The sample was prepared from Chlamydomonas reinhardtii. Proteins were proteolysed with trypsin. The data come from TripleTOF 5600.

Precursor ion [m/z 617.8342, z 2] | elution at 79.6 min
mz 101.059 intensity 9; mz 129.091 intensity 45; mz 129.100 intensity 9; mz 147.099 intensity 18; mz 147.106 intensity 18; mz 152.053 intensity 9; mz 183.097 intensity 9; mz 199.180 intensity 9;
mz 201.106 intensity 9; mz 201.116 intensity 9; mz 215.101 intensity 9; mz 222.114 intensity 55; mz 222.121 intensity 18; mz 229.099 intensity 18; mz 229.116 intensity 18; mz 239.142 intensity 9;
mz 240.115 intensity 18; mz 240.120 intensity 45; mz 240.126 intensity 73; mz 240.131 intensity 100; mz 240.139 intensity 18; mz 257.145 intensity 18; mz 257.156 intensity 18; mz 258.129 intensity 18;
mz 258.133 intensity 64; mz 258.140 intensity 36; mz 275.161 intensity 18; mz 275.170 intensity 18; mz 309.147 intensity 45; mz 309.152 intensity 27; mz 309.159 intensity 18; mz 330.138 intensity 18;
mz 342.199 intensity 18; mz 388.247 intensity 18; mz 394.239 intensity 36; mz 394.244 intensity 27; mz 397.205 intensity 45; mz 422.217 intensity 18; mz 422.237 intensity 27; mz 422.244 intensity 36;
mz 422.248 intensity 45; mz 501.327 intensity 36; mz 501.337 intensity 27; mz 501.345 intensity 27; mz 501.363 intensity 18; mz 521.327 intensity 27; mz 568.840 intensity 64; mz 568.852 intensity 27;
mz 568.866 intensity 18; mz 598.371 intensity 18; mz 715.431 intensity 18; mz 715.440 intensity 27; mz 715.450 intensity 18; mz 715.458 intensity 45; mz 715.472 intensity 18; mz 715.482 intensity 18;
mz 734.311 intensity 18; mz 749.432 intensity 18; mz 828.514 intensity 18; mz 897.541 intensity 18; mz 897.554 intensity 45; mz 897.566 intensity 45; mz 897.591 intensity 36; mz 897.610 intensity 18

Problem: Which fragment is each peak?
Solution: y1-H2O at 129.100 | b2-H2O at 222.121 | b2 at 240.131 | y2-NH3 at 258.140 | y2 at 275.170 | b3-H3PO4 at 309.152 | int(DLL) at 342.199 | b4-H3PO4 at 422.237 | y4 at 501.337 | p-H3PO4 2+ at 568.840 | y6 at 715.431 | b6 at 734.311 | y7 at 828.514 | y8-H3PO4 at 897.541

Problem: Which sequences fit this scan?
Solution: [Gln->pyro-Glu]-QKS[Phospho]LVDLLQK (confidence 0.99)